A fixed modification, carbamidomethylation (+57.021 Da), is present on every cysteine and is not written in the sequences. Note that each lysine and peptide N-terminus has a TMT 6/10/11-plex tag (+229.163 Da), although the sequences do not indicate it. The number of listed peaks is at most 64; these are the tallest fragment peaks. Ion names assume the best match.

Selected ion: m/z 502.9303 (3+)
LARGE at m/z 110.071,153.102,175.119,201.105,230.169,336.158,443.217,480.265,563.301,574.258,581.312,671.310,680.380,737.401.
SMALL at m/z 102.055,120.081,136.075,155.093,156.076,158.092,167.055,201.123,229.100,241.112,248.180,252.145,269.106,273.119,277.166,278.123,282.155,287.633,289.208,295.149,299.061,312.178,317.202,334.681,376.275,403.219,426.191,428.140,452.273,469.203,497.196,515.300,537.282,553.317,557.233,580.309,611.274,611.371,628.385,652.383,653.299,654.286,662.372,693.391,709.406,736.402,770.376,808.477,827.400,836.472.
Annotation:
m/z 110.07: imm(H)
m/z 136.08: imm(Y)
m/z 158.09: y1-NH3
m/z 175.12: y1
m/z 201.11: internal PM-CO
m/z 201.12: internal TV
m/z 229.10: internal PM
m/z 230.17: intact tag
m/z 241.11: internal MH-CO
m/z 269.11: internal MH
m/z 287.63: y4^2+
m/z 289.21: a1
m/z 295.15: y2-NH3
m/z 312.18: y2
m/z 317.20: b1
m/z 336.16: y5^2+
m/z 426.19: y3-NH3
m/z 443.22: y3
m/z 452.27: a2
m/z 480.27: b2
m/z 497.20: internal PMMH
m/z 553.32: a3
m/z 557.23: y4-NH3
m/z 563.30: b3-H2O
m/z 574.26: y4
m/z 581.31: b3
m/z 652.38: a4
m/z 654.29: y5-NH3
m/z 662.37: b4-H2O
m/z 671.31: y5
m/z 680.38: b4
m/z 709.41: a5
m/z 737.40: b5
m/z 770.38: y6
m/z 808.48: a6
m/z 827.40: y7
m/z 836.47: b6
Proposed peptide: SYTVGVPMMHR
Chance of being right: 99%
Modified residues: only the fixed ones
Formula: C63[13C]4H108N17[15N]O17S2
Theoretical neutral mass: 1505.7686 Da
Precursor mass error: +0.3 ppm
Cleavages seen: 10 of 10
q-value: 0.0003
Residues whose order the peaks leave open: none

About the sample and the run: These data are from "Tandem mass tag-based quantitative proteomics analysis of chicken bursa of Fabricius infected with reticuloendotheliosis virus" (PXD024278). This one is from Gallus gallus. Sample conditions: strain: specific-pathogen-free chicken; material: bursa of Fabricius; fraction: 8. Proteins were cut into peptides with trypsin. Spectra were recorded on Q Exactive Plus using HCD fragmentation.